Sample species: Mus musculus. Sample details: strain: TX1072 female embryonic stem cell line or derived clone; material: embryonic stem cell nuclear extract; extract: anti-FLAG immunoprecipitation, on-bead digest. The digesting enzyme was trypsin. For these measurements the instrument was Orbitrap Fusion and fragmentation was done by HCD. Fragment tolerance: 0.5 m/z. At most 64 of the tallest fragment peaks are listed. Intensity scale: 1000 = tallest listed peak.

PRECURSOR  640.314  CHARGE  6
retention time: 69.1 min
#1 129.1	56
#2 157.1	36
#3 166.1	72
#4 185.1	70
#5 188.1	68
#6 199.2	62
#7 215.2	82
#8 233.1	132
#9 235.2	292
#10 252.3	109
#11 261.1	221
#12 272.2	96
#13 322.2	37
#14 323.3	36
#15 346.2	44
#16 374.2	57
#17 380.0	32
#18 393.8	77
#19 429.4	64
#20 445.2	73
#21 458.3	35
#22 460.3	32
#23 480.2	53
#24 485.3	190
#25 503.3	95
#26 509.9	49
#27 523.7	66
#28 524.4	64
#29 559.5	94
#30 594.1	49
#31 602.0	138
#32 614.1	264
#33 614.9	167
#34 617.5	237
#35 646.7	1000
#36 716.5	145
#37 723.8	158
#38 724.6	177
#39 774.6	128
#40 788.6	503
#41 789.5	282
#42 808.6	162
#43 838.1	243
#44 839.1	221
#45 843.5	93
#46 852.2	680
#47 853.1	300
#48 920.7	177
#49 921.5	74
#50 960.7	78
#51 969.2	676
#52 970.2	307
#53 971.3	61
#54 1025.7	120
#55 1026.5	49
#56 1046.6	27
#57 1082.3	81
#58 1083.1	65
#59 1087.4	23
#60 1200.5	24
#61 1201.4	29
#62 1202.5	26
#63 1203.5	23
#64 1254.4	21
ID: MEIVDHALHALTDEVIIPHSGWEREPNEDCKPR
Confidence: high, 99%
Modifications: none; Elemental formula: C166H258N48O53S2; Calculated mass: 3835.8410 Da; Backbone bonds with an ion: 15 of 32; Residues whose order the peaks leave open: M1-E2, V4-H9, L11-D13, G21-R24, E25-D29, C30-K31, P32-R33
Peaks accounted for: {"y1-H2O": 157.1, "a2": 233.1, "y4++": 252.3, "b2": 261.1, "y2": 272.2, "a3": 346.2, "b3": 374.2, "y4-H2O": 485.3, "y4": 503.3, "b9++": 523.7, "b10++": 559.5, "y16+++": 646.7, "b13++": 723.8, "b14++": 788.6, "y13++": 808.6, "b15++": 838.1, "y14++": 852.2, "y15++": 920.7, "y16++": 969.2, "y17++": 1025.7, "b9": 1046.6, "y18++": 1082.3, "y9": 1087.4}